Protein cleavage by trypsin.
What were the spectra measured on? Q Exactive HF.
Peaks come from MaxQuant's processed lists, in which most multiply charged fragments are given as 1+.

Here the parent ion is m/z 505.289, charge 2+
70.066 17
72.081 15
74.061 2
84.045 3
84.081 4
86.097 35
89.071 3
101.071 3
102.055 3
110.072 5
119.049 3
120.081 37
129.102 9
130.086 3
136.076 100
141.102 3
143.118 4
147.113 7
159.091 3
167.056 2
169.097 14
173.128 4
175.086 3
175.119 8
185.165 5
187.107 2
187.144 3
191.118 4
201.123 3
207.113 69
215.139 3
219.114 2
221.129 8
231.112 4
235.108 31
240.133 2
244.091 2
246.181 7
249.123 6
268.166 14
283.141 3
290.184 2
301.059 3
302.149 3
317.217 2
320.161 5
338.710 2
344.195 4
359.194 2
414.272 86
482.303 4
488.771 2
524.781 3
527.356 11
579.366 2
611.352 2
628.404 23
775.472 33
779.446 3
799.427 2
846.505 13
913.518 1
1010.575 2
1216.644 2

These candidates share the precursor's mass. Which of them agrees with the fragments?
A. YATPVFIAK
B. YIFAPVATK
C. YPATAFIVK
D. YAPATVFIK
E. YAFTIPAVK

Answer: E
Counting the matched b and y ions gives 4 for A, 2 for B, 3 for C, 4 for D and 9 for E.

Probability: 99%
Identified fragments: 136.076 -> imm(Y) | 414.272 -> y4 | 207.113 -> a2 | 120.081 -> imm(F) | 86.097 -> imm(L/I) | 775.472 -> y7 | 235.108 -> b2 | 628.404 -> y6 | 70.066 -> imm(P) | 72.081 -> imm(V) | 268.166 -> internal PAV | 169.097 -> internal PA | 846.505 -> y8 | 527.356 -> y5 | 129.102 -> y1-H2O | 221.129 -> internal FT-CO | 147.113 -> y1 | 246.181 -> y2 | 249.123 -> internal FT | 320.161 -> internal AFT | 84.081 -> imm(K-NH3) | 191.118 -> internal AF-CO | 231.112 -> internal FT-H2O | 302.149 -> internal AFT-H2O | 215.139 -> internal TI | 187.144 -> internal TI-CO | 130.086 -> y1-NH3 | 141.102 -> internal PA-CO | 317.217 -> y3 | 74.061 -> imm(T) | 219.114 -> internal AF